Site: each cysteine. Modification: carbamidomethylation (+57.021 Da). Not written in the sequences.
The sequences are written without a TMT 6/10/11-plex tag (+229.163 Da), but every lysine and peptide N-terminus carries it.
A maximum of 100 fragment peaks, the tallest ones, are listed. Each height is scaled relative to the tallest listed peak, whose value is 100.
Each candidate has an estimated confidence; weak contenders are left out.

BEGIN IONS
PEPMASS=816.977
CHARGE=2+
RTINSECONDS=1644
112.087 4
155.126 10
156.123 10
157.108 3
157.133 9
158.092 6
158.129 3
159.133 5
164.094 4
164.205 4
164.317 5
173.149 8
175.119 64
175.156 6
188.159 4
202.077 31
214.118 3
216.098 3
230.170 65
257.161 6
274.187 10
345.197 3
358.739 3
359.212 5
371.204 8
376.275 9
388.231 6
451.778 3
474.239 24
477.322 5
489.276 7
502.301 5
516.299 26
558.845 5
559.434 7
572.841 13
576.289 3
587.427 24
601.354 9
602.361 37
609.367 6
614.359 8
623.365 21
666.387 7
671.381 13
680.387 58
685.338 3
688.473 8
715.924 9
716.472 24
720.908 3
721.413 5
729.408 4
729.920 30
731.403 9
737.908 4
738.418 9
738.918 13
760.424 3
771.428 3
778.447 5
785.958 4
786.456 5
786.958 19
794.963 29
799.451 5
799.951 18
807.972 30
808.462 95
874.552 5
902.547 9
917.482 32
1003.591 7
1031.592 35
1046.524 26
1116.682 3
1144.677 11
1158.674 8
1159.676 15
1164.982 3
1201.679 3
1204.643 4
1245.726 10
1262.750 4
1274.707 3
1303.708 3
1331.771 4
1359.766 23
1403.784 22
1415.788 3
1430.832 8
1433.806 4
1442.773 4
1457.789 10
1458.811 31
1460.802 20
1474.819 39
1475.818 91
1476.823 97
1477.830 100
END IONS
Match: KEWELTNVR (very strong)
Molecular formula: C68[13C]8H123N17[15N]2O20 | Explained intensity: 49% | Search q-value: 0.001
Ion assignments: 175.119 = y1 +R, 274.187 = y2 +V, 388.231 = y3 +N, 489.276 = y4 +T, 602.361 = y5 +L, 731.403 = y6 +E, 917.482 = y7 +W, 1046.524 = y8 +E, 587.427 = b1 +K, 716.472 = b2 +E, 902.547 = b3 +W, 1031.592 = b4 +E, 516.299 = b4²⁺, 1144.677 = b5 +L, 572.841 = b5²⁺, 1245.726 = b6 +T, 623.365 = b6²⁺, 1359.766 = b7 +N, 680.387 = b7²⁺, 729.920 = b8²⁺ +V, 157.108 = y1-H2O, 158.092 = y1-NH3, 257.161 = y2-NH3, 371.204 = y3-NH3, 614.359 = b6-H2O²⁺, 671.381 = b7-H2O²⁺, 721.413 = b8-NH3²⁺, 559.434 = a1, 688.473 = a2, 874.552 = a3, 1003.591 = a4, 1116.682 = a5, 1331.771 = a7, 807.972 = prec-H2O²⁺, 808.462 = prec-NH3²⁺, 214.118 = internal NV, 216.098 = internal TN, 112.087 = Imm-R-NH3, 230.170 = cleaved tag

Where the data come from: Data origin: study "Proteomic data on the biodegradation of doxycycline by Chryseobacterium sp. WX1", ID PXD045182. In terms of species, the sample is from Chryseobacterium sp. P567. Protease for the digest: trypsin. These are HCD spectra acquired on Orbitrap Exploris 480.